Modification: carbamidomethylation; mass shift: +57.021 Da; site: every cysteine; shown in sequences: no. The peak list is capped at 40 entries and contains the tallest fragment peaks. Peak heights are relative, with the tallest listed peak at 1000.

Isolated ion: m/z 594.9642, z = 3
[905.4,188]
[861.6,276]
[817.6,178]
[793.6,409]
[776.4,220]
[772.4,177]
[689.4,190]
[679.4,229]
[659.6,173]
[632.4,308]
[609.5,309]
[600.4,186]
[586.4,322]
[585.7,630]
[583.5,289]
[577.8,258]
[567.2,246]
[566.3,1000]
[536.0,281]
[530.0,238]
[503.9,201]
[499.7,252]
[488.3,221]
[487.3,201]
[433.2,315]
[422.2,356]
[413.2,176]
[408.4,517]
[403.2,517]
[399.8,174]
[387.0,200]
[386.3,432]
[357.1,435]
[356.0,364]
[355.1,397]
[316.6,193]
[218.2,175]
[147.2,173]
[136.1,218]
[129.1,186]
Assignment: FREAQGTAENLYGQAK - confident, 99%
Mods: none | Formula: C77H119N23O26 | Precursor error: +0.6 ppm | Explained intensity: 47% | Cleavages seen: 10 of 15 | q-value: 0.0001 | Neutral mass: 1781.871 Da | Order not shown by the fragments: F1-E3, A4-Q5, T7-A8, G13-Q14
Assignments:
y1-H2O: 129.1
imm(Y): 136.1
y1: 147.2
y2: 218.2
b5^2+: 316.6
y4: 403.2
b3: 433.2
y5: 566.3
y5 isotope: 567.2
b11-H2O^2+: 600.4
b11^2+: 609.5
b5: 632.4
y6: 679.4
b6: 689.4
b7-H2O: 772.4
y7-NH3: 776.4
y7: 793.6
b8: 861.6
y8-NH3: 905.4

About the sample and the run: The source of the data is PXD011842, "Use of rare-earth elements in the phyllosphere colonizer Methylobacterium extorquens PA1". Species sampled: Methylorubrum extorquens PA1. Sample conditions: strain: PA1; material: bacterial cells; setting: in planta (Arabidopsis thaliana phyllosphere). The protease used was trypsin. Spectra from Orbitrap Fusion, fragmentation method HCD. Fragment tolerance: 0.5 m/z.